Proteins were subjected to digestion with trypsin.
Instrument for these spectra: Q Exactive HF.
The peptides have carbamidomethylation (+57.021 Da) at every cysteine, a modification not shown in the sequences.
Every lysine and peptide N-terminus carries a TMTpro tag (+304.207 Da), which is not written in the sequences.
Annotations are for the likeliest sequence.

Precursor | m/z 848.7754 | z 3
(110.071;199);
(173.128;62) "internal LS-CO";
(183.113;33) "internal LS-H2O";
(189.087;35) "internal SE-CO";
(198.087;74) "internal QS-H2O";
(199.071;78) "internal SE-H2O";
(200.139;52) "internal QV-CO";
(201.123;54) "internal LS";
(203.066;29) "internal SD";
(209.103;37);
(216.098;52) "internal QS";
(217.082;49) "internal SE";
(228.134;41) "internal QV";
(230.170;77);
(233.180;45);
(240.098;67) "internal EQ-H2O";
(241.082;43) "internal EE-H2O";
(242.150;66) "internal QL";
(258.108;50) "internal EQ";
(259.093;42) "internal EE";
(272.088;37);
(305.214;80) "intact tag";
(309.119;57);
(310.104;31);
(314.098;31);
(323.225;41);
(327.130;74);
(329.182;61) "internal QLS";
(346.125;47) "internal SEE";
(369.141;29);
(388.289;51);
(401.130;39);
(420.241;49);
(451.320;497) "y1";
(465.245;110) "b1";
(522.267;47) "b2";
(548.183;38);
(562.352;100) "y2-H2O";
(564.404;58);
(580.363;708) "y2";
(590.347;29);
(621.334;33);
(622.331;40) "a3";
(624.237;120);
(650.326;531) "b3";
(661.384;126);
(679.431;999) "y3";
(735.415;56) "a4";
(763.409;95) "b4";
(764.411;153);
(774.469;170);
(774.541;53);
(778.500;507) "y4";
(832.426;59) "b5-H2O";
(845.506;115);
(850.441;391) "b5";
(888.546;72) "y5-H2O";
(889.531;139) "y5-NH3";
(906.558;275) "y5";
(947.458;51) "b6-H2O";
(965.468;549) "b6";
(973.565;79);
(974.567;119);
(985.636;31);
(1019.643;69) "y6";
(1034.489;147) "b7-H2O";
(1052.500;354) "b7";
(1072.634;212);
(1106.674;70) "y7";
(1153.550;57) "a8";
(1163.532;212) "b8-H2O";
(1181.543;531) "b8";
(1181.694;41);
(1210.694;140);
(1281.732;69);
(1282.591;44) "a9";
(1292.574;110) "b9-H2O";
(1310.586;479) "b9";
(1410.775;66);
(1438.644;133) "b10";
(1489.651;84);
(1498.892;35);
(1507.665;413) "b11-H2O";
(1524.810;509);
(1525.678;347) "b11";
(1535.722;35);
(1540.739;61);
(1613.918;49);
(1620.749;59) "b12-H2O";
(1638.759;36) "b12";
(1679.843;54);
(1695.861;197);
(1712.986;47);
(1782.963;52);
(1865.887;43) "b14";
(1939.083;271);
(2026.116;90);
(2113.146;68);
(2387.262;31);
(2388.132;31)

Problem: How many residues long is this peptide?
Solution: Residue count: 17.

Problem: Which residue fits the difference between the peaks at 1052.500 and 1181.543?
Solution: The gap comes to 129.043. The residue that fits is glutamate (E), residue mass 129.043.

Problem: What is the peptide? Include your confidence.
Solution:
1) CGQLSDSEEQSLQVVEK, probability 0.99

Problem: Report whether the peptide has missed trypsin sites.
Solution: None present.

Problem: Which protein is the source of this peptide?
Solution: cGMP-dependent 3',5'-cyclic phosphodiesterase (Pde2a, Q01062), residues 157 to 173.

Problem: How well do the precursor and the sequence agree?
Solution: Using the theoretical m/z of 848.7751, one obtains an error of +0.4 ppm.